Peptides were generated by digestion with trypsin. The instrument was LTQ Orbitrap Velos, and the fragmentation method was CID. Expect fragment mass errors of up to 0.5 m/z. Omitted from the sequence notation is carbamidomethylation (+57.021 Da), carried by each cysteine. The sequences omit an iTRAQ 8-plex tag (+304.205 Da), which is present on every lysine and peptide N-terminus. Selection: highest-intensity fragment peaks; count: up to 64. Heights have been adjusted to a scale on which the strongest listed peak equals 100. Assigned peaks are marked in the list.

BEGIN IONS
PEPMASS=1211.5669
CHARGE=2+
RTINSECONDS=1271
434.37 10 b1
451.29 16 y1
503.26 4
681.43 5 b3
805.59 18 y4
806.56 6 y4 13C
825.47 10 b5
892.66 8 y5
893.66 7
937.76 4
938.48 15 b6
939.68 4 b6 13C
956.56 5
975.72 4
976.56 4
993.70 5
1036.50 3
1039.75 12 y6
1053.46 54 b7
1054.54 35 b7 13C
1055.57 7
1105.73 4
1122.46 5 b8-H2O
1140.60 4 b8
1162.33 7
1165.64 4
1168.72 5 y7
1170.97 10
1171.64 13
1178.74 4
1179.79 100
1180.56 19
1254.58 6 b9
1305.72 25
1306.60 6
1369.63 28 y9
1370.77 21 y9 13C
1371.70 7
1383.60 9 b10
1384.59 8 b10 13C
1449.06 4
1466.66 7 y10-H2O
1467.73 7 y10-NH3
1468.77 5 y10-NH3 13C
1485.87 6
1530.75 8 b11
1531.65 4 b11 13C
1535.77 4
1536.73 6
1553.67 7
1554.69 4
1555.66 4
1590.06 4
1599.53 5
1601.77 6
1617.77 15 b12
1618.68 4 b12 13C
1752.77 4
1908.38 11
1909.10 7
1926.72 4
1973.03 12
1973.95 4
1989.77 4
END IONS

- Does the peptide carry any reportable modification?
  Yes, the peptide bears oxidation on M11.

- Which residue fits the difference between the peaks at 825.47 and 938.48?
  Spacing 113.01 -> leucine or isoleucine (L/I), residue mass 113.08.

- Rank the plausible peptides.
  ECSSGLDSNEM(ox)SPQEK [99%]

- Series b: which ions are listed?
  b1, b3, b5, b6, b7, b8, b9, b10, b11 and b12.

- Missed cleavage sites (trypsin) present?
  None.

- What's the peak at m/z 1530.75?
  The ion at m/z 1530.75 is b11, corresponding to the first 11 residues (ECSSGLDSNEM), charge 1+.